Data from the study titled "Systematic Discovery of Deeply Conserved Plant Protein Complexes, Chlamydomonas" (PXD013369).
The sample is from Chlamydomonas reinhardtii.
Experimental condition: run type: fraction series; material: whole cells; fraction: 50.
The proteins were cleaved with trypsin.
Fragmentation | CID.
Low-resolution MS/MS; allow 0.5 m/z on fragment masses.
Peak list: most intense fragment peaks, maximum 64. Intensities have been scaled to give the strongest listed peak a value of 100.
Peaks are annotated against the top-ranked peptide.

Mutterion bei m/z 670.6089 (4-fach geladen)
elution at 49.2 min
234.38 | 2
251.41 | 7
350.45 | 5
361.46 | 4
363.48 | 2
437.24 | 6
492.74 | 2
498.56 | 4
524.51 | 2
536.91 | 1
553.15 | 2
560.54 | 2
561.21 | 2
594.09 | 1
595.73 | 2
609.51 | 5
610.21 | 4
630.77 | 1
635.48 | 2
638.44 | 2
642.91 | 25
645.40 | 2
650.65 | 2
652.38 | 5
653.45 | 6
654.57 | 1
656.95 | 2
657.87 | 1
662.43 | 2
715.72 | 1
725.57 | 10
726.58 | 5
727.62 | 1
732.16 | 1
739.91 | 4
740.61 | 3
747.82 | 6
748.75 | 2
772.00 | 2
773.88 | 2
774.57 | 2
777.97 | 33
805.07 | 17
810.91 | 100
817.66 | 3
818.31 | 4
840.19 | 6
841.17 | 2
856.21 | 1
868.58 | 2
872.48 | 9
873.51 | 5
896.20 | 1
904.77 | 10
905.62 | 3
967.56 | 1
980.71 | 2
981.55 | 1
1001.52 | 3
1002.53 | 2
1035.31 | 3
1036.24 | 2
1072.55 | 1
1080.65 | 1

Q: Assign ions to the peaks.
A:
361.46  y2+ +WR
498.56  y3+ +H
725.57  y6+ +GGL
872.48  y7+ +F
1001.52  y8+ +E
810.91  y21+++
251.41  b2+ +LH
350.45  b3+ +V
817.66  b7+
553.15  b10++ +ETG
609.51  b11++ +I
747.82  b13++ +LY
840.19  b15++ +NA
904.77  b16++ +E
1035.31  b19++ +FGG
726.58  y6+ M+1
873.51  y7+ M+1
1002.53  y8+ M+1

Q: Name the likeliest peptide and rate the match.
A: {"LHVLTRPETGILYNAEFGGLHWR": "99%"}

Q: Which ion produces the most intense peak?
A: m/z 810.91 is due to y21+++, that is, the last 21 residues (VLTRPETGILYNAEFGGLHWR), charge 3+.